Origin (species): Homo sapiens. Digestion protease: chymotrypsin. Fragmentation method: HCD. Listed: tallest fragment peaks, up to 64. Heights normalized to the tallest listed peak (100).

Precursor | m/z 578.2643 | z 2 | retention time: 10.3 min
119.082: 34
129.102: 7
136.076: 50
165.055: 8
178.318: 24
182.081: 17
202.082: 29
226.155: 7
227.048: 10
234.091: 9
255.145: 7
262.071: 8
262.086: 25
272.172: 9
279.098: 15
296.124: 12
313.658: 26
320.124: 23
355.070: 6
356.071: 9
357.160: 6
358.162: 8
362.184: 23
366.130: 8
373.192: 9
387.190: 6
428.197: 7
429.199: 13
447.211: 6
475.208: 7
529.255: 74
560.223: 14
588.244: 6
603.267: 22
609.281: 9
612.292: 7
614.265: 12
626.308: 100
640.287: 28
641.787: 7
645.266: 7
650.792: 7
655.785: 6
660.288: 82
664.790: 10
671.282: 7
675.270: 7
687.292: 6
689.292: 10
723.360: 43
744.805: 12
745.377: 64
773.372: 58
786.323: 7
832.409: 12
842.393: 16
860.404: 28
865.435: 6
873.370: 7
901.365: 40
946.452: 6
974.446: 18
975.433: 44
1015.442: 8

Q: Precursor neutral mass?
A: That works out to 1154.514 Da: (m/z − 1.00728) × 2.

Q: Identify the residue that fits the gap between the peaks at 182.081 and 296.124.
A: It works out to 114.043, which fits asparagine (N) (residue mass 114.043).

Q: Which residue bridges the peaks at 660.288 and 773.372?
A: The gap comes to 113.084. The residue that fits is leucine or isoleucine (L/I), residue mass 113.084.

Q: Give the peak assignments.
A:
182.081: y1
296.124: y2
475.208: b4
603.267: b5
660.288: b6
773.372: b7
387.190: b7^2
860.404: b8
974.446: b9
279.098: y2-17
366.130: y3-17
842.393: b8-18
447.211: a4
745.377: a7
832.409: a8
946.452: a9
136.076: Imm-Y

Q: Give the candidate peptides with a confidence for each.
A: C[+57.0215]RASQGISNY
Match confidence: 99%